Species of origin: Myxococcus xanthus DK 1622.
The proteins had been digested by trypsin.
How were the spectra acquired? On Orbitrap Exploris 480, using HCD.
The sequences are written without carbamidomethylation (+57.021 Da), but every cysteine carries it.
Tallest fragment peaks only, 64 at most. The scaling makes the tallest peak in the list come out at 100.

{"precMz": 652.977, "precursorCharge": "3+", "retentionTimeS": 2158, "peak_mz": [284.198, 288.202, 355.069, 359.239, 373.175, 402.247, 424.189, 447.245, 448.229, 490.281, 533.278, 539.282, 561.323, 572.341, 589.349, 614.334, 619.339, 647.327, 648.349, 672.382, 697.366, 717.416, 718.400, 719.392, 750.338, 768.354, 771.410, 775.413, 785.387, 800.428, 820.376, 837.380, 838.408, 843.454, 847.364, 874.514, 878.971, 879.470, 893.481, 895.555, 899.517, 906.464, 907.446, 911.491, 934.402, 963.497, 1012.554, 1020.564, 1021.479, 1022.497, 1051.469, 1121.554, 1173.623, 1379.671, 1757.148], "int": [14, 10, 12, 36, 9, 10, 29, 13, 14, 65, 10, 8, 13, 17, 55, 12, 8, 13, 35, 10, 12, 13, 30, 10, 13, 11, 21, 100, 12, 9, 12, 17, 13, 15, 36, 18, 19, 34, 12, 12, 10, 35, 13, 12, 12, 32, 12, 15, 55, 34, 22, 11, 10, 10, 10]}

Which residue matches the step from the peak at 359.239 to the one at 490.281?
The spacing of 131.042 matches methionine (M), whose residue mass is 131.040.

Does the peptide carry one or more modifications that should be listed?
No, none to report.

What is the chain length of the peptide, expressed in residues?
Number of residues: 17.

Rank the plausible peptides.
MLTTFNEVDMGEVMALR [99%]

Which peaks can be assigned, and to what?
- y2, 288.20
- y3, 359.24
- y4, 490.28
- y5, 589.35
- y7, 775.41
- y9, 1021.48
- b7, 837.38
- b9, 1051.47

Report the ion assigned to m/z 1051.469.
The signal at m/z 1051.469 corresponds to b9, namely the first 9 residues (MLTTFNEVD), charge 1+.

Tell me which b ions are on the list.
b7 and b9.